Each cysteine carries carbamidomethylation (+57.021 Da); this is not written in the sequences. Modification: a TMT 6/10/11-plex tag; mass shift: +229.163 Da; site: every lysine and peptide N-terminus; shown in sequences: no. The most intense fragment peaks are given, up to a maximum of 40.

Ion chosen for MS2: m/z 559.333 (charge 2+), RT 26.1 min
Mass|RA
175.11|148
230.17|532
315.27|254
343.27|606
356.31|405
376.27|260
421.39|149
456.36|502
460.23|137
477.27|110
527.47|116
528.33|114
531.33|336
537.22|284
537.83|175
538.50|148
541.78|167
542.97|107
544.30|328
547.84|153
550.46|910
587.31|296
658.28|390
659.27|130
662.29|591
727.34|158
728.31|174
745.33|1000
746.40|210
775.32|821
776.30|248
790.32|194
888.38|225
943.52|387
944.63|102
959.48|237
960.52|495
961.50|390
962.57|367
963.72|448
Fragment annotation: y1 +R at 175.11; y4 +SPT at 460.23; y5 +A at 531.33; y6 +M at 662.29; y7 +L at 775.32; b1 +L at 343.27; b2 +L at 456.36; b3 +M at 587.31; b4 +A at 658.28; b5 +S at 745.33; b7 +PT at 943.52; b5-H2O at 727.34; a1 at 315.27; parent-H2O++ at 550.46; b4 isotope at 659.27; b5 isotope at 746.40; y7 isotope at 776.30; b7 isotope at 944.63
Best candidate: LLMASPTR - 0.99
Theoretical neutral mass: 1116.6528 Da; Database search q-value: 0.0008; Neutral mass: 1116.651 Da; Residues whose order the peaks leave open: P6-T7

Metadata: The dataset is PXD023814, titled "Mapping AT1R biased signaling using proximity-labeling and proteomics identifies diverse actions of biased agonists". Organism(s): Homo sapiens. Protease for the digest: trypsin. Fragmented by CID. Fragment masses are of low resolution, good to about 0.5 m/z.